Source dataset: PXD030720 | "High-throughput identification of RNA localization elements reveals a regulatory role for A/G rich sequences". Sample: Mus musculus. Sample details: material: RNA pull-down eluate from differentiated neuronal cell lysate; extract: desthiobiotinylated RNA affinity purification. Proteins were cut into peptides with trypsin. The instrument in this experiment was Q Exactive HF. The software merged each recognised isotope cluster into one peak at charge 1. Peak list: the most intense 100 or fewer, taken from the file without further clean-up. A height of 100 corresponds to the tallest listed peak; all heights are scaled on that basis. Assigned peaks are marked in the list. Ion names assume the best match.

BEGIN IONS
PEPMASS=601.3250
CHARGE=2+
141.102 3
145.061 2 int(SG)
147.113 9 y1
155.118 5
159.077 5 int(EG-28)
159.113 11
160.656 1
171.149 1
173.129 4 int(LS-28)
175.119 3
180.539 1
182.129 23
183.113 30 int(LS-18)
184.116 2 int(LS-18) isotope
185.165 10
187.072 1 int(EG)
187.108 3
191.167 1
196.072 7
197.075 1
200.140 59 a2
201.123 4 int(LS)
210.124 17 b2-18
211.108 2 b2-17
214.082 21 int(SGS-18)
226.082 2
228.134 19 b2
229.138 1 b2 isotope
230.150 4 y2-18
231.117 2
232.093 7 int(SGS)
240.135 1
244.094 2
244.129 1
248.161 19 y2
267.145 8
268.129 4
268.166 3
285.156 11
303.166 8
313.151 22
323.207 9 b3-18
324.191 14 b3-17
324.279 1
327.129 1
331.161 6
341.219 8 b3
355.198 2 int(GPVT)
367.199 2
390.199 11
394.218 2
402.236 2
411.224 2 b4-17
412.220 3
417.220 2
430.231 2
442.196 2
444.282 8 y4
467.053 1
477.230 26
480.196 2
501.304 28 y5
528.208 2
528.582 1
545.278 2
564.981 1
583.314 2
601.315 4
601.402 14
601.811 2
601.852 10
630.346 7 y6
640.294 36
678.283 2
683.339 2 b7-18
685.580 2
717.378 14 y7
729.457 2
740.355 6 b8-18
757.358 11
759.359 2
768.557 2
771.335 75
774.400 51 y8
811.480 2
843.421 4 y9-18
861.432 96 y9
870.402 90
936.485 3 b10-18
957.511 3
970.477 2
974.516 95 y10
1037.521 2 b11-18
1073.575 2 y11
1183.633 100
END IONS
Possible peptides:
  QVLSGSEGPVTK: 99%
Chemical formula: C51H88N14O19
Intensity explained: 50%
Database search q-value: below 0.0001
Residues whose order the peaks leave open: P9-V10